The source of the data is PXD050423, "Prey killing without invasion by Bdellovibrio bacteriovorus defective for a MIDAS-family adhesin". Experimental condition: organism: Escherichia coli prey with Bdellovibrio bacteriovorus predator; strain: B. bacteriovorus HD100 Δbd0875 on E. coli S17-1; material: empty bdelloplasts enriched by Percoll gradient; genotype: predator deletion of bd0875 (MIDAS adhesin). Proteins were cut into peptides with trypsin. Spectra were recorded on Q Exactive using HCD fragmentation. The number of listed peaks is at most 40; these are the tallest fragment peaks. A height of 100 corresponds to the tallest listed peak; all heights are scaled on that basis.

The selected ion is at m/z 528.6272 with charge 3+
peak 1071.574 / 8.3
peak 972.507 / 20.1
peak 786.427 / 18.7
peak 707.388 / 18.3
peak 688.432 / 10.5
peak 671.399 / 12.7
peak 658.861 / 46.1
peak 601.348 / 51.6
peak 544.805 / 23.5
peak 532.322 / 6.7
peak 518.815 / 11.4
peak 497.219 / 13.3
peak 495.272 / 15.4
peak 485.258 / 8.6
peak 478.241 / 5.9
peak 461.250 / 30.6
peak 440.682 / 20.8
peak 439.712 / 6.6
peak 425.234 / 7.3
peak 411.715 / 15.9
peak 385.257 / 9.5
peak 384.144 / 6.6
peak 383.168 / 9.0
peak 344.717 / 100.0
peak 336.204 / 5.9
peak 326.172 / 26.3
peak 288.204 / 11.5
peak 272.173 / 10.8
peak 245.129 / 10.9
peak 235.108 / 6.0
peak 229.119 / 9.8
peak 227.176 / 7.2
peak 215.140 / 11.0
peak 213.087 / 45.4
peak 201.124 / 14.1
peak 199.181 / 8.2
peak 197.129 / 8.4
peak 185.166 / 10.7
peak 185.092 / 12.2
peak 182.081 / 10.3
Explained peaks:
272.173 → y2 +PR
385.257 → y3 +L
688.432 → y5 +FR
344.717 → y5 2+
495.272 → y7 2+ +WD
544.805 → y8 2+ +V
601.348 → y9 2+ +I
658.861 → y10 2+ +D
707.388 → y11 2+ +P
671.399 → y5-NH3
336.204 → y5-NH3 2+
786.427 → y6-NH3
972.507 → y7-NH3
1071.574 → y8-NH3
185.092 → int PD-CO
201.124 → int DI-CO
213.087 → int PD
229.119 → int DI
326.172 → int PDI
Ranked matches: {"VAPDIVWDFRLPR": "99%"}
Modifications: none | Error: -1.4 ppm | Bond coverage: 8 of 12 | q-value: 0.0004 | Cleavage: one end was not made by the enzyme